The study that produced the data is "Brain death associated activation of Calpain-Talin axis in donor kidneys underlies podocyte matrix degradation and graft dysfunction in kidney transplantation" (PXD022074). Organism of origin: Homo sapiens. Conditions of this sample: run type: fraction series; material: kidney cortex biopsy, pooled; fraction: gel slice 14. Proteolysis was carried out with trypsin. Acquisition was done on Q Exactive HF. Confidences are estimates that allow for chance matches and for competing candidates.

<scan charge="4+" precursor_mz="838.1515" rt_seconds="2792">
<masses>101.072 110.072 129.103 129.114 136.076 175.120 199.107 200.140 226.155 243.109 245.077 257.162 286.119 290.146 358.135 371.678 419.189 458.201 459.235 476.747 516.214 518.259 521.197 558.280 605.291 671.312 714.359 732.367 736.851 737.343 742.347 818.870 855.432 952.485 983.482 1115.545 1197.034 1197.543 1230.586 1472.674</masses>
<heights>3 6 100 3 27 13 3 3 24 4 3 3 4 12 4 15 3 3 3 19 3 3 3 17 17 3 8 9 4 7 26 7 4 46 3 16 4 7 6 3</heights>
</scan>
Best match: GAKW[+15.9949]TTAPKPTMADELYNQDYPIHSVEDR [0.98]
Elemental formula: C147H221N39O49S
Monoisotopic mass: 3348.5721 Da
Share of listed intensity explained: 72%
Cleavages seen: 15 of 28
From protein: Glycine amidinotransferase, mitochondrial (GATM, P50440)
Protein positions: 207-235
Observed mass: 3348.577 Da
Residues the ladder does not order: G1-K3, T5-A7, P8-K9, P10-Y17, N18-Q19
Peak annotations:
175.12	y1
290.15	y2
419.19	y3
518.26	y4
605.29	y5
742.35	y6
371.68	y6²⁺
855.43	y7
952.49	y8
476.75	y8²⁺
1115.55	y9
558.28	y9²⁺
1230.59	y10
1472.67	y12
1197.03	y20²⁺
257.16	b3
459.24	b4
732.37	b7
671.31	y11-NH3²⁺
714.36	b7-H2O
101.07	a2
199.11	int. PT
200.14	int. AK
226.16	int. PK
243.11	int. NQ
245.08	int. DE
358.14	int. NQD
516.21	int. PTMAD
521.20	int. YNQD
110.07	immonium H
129.11	immonium R
136.08	immonium Y
1197.54	y20²⁺ iso1